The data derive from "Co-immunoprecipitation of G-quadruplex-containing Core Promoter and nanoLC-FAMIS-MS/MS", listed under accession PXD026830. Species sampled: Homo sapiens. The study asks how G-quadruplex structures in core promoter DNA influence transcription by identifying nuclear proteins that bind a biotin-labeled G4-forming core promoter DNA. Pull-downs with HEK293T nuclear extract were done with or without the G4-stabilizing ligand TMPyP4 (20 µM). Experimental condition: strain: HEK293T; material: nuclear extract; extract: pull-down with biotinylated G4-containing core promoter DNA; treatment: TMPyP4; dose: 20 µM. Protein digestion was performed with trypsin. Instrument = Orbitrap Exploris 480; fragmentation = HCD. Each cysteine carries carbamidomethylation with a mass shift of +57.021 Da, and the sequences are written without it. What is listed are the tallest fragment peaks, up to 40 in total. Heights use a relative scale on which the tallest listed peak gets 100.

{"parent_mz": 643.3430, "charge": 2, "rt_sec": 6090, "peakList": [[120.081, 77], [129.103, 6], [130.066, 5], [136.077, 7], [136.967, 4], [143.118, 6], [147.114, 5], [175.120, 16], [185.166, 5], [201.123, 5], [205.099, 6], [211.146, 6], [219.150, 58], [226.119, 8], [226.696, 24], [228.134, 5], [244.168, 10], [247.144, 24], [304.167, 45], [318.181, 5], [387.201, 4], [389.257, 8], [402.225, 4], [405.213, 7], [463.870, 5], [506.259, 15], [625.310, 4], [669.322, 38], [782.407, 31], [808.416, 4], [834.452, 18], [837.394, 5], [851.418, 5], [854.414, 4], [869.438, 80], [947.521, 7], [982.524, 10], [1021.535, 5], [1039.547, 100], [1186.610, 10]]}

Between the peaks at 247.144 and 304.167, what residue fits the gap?
They sit 57.023 apart, and that matches glycine (G) (residue mass 57.021).

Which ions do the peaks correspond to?
120.08 imm F, 136.08 imm Y, 175.12 y(1), 201.12 LS internal, 205.10 FG internal, 219.15 a(2), 247.14 b(2), 304.17 b(3), 318.18 FGL internal, 387.20 y(3)-H2O, 405.21 y(3), 506.26 y(4), 669.32 y(5), 782.41 y(6), 869.44 y(7), 982.52 b(9), 1021.54 y(9)-H2O, 1039.55 y(9), 1186.61 y(10)

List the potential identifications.
VFGLSLYTTER
Chance of being right: 99%

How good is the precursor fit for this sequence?
The calculated m/z comes out at 643.3430, for an error of 0.0 ppm.

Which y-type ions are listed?
y1, y3, y4, y5, y6, y7, y9 and y10.

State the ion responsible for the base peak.
Ion: y(9). m/z: 1039.547. Corresponds to the last 9 residues (GLSLYTTER), charge 1+.

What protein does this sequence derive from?
Transformer-2 protein homolog alpha (TRA2A, Q13595), residues 123 to 133; the same sequence is also encoded elsewhere (other genes: 1).